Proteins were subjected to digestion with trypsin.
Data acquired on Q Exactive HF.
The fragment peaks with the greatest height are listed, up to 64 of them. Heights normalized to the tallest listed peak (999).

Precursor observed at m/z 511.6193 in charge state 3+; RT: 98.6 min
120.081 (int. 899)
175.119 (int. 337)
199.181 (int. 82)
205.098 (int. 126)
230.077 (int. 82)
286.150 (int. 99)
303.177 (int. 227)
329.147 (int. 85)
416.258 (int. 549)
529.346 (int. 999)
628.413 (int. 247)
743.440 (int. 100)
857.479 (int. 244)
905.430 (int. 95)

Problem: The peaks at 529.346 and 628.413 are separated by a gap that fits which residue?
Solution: Gap: 99.067 | Match: valine (V) | Residue mass: 99.068

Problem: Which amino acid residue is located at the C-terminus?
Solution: Arginine, written R.

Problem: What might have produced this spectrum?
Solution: FGASSLLNDVLLQR
Confidence in the match: 99%

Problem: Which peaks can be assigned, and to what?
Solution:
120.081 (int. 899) imm. F
175.119 (int. 337) y1
199.181 (int. 82) ?
205.098 (int. 126) b2
230.077 (int. 82) int(ND)
286.150 (int. 99) y2-NH3
303.177 (int. 227) y2
329.147 (int. 85) int(NDV)
416.258 (int. 549) y3
529.346 (int. 999) y4
628.413 (int. 247) y5
743.440 (int. 100) y6
857.479 (int. 244) y7
905.430 (int. 95) b9

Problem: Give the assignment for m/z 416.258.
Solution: m/z: 416.258 | Ion: y3 | Description: the last 3 residues (LQR), charge 1+

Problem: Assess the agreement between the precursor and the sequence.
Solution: By calculation the m/z is 511.6192, which means an error of +0.1 ppm.

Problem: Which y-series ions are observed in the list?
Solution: y1, y2, y3, y4, y5, y6 and y7.